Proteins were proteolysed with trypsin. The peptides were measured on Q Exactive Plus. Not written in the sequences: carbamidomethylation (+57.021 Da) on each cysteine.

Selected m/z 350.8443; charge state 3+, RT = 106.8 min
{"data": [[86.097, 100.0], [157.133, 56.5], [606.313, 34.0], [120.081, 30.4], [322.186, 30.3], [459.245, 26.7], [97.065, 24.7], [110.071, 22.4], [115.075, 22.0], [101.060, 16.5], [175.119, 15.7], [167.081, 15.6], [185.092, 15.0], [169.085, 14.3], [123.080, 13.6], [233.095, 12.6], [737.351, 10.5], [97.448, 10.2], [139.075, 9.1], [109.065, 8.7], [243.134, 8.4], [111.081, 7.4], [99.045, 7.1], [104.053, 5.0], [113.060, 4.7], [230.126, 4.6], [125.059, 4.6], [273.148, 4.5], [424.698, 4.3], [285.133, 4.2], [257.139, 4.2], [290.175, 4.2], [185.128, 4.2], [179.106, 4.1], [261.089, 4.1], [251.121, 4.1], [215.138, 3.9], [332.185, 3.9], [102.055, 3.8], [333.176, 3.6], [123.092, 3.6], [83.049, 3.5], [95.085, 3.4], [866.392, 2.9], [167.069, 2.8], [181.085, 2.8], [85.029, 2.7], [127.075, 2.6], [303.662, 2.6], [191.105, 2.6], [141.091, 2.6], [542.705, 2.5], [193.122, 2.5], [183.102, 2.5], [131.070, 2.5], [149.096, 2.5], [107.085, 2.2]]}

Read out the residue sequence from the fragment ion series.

The 3+ precursor ion, m/z 350.8443, has neutral mass 1049.511 Da.

y series, reading in from the C-terminus, initial value water plus a proton (19.018):
y1 175.119: +156.101 = R
y2 322.186: +147.067 = F
y3 459.245: +137.059 = H
y4 606.313: +147.068 = F
y5 737.351: +131.038 = M
y6 866.392: +129.041 = E
Gap between the last y ion and the whole peptide (MH+): 184.13 = perhaps A + L/I (order unknown)

What the steps support is <gap 184.13>EMFHFR; they leave the rest open.

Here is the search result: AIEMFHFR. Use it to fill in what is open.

Gap 184.13 -> AI (184.121)
Its calculated mass is 1049.512 Da, and the precursor gives 1049.511.

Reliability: 99%
What each peak is: {"86.097": "immonium L/I", "157.133": "a2+", "606.313": "y4+", "120.081": "immonium F", "322.186": "y2+", "459.245": "y3+", "110.071": "immonium H", "175.119": "y1+", "233.095": "internal-EM-CO", "737.351": "y5+", "243.134": "internal-IE", "104.053": "immonium M", "230.126": "y3++", "424.698": "y6-H2O++", "285.133": "internal-FH", "257.139": "internal-FH-CO", "185.128": "b2+", "261.089": "internal-EM", "215.138": "internal-IE-CO", "102.055": "immonium E", "866.392": "y6+", "303.662": "y4++"}